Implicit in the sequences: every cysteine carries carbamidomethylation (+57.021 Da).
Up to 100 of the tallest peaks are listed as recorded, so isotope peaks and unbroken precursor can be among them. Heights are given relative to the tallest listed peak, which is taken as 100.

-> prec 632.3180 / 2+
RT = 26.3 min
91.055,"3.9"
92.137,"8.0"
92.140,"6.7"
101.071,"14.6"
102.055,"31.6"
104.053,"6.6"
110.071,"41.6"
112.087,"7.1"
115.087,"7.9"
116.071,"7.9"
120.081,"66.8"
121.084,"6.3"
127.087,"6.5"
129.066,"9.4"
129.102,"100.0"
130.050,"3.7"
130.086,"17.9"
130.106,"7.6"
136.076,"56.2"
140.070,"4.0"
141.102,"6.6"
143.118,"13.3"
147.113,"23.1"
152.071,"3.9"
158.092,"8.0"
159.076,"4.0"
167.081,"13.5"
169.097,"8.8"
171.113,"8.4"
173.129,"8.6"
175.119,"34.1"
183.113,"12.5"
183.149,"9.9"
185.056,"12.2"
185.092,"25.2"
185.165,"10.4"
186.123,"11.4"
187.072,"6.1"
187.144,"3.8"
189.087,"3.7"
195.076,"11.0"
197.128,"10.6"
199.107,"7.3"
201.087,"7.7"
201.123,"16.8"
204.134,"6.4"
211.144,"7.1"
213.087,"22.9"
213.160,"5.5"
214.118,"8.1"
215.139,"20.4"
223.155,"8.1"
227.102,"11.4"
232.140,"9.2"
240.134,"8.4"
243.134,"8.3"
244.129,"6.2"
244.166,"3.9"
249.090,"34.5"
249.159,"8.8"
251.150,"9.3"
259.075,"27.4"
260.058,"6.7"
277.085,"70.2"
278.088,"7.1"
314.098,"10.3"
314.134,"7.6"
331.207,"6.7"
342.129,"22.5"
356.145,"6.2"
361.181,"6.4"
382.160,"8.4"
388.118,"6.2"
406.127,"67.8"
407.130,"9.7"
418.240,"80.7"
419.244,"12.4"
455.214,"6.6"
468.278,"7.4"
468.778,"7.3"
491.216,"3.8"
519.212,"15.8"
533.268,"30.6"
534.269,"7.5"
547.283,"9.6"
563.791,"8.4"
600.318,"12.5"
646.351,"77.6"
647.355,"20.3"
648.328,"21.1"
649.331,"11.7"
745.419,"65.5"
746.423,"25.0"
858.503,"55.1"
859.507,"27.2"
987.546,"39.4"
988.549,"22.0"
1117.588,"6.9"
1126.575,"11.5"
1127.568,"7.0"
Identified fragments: 175.119 [y1 +R] | 331.207 [y3 +GV] | 418.240 [y4 +S] | 533.268 [y5 +D] | 646.351 [y6 +L] | 745.419 [y7 +V] | 858.503 [y8 +L] | 987.546 [y9 +E] | 277.085 [b2 +M(+15.99)E] | 406.127 [b3 +E] | 519.212 [b4 +L] | 158.092 [y1-17] | 213.087 [b2-64] | 259.075 [b2-18] | 342.129 [b3-64] | 388.118 [b3-18] | 455.214 [b4-64] | 249.090 [a2] | 491.216 [a4] | 600.318 [precursor-64^2] | 244.129 [int. SGV] | 102.055 [imm E] | 104.053 [imm M] | 112.087 [imm R-17] | 278.088 [b2 iso1] | 407.130 [b3 iso1] | 419.244 [y4 iso1] | 534.269 [y5 iso1] | 647.355 [y6 iso1] | 746.423 [y7 iso1] | 859.507 [y8 iso1] | 988.549 [y9 iso1]
Suggested sequence: M(+15.99)EELVLDSGVR
Posterior probability: 0.99
Close rivals: -
Monoisotopic mass: 1262.6177 Da
Matched intensity: 50%
Backbone bonds with an ion: 8 of 10
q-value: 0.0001
Observed mass: 1262.621 Da

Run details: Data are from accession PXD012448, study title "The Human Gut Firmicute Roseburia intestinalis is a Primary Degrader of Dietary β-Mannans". The origin of the sample is Roseburia intestinalis L1-82. Sample conditions: strain: L1-82; genome: PRJNA30005; medium: YCFA with 0.5% glucose; time: mid-exponential phase. Digestion was done with trypsin. The spectra come from Q Exactive, and fragmentation was by HCD.